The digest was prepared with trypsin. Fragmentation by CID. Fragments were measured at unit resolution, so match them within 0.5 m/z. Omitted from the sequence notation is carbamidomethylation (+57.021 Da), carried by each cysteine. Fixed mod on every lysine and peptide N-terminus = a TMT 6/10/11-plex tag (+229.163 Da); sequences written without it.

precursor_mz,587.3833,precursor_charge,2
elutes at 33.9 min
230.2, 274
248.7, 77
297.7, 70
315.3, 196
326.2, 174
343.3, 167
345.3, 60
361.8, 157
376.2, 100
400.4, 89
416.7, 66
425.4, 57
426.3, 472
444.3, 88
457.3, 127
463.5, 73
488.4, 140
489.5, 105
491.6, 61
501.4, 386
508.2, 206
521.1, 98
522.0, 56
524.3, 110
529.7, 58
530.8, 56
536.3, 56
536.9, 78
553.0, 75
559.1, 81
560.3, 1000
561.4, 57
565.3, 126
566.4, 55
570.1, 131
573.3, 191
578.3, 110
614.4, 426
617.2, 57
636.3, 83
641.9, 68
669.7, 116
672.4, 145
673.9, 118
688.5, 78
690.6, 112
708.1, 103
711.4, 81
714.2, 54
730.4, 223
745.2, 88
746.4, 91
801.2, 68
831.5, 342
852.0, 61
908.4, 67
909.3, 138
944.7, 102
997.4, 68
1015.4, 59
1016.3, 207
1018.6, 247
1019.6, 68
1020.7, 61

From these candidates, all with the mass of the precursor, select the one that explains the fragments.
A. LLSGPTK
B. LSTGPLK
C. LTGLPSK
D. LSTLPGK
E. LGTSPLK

Selected: C, LTGLPSK.

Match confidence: confident
Ions assigned: 315.3 a1, 343.3 b1, 376.2 y1, 426.3 b2-H2O, 444.3 b2, 463.5 y2, 501.4 b3, 560.3 y3, 561.4 y3 13C, 578.3 p-H2O 2+, 614.4 b4, 711.4 b5, 730.4 y5, 831.5 y6